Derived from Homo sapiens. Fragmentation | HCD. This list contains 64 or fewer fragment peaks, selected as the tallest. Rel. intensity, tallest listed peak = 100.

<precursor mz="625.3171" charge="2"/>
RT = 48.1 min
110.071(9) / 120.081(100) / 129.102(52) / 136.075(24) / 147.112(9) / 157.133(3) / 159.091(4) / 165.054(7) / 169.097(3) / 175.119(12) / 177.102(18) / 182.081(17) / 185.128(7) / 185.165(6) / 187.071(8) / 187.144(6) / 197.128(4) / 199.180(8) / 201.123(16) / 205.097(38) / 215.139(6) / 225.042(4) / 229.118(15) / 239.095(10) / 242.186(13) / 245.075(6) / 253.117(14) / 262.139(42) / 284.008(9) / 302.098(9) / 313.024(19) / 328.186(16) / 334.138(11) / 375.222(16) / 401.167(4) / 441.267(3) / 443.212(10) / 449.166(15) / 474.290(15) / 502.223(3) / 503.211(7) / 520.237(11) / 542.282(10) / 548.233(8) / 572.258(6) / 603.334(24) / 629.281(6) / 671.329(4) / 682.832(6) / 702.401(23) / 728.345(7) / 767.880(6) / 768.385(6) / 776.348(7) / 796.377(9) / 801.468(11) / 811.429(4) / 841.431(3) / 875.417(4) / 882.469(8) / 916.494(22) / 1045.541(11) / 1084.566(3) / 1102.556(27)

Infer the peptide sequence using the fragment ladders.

The precursor at m/z 625.3171, charge 2+, has a neutral mass of 1248.620 Da.

Take water plus a proton (19.018) as the start and read the y series from the C-terminus:
y2 262.139: +243.121 = a gap that may be D + K, or R + S (this step gives no order)
y3 375.222: +113.083 = L/I
y4 474.290: +99.068 = V
y5 603.334: +129.044 = E
y6 702.401: +99.067 = V
y7 801.468: +99.067 = V
y8 916.494: +115.026 = D
y9 1045.541: +129.047 = E
y10 1102.556: +57.015 = G
Final y -> MH+: 147.07 = F

The b ladder begins at 1.007 (a proton) and is read from the N-terminus:
b2 205.097: +204.090 = a gap that may be F + G (this step gives no order)
b3 334.138: +129.041 = E
b4 449.166: +115.028 = D
b5 548.233: +99.067 = V
b7 776.348: +228.115 = a gap that may be D + L/I, or E + V (this step gives no order)
b8 875.417: +99.069 = V
What is left from the last b ion to MH+ less water: 356.20 = a gap, left open

Partial sequence: FGEDVVEVL[243.121 Da]. Any L could be I.

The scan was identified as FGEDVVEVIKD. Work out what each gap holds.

- KD: calculated 243.122, observed 243.121
Total: 1248.624 Da calculated, 1248.620 Da from the precursor.

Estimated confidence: very high
Peak annotations:
120.08 Imm-F
177.10 a2
187.07 int. GE
201.12 int. VE-CO
205.10 b2
229.12 int. VE
242.19 int. IK
245.08 int. ED
262.14 y2
302.10 int. GED
328.19 int. VVE
334.14 b3
375.22 y3
401.17 int. GEDV
441.27 int. VEVI
443.21 int. EDVV
449.17 b4
474.29 y4
520.24 a5
548.23 b5
603.33 y5
702.40 y6
776.35 b7
801.47 y7
875.42 b8
916.49 y8
1045.54 y9
1102.56 y10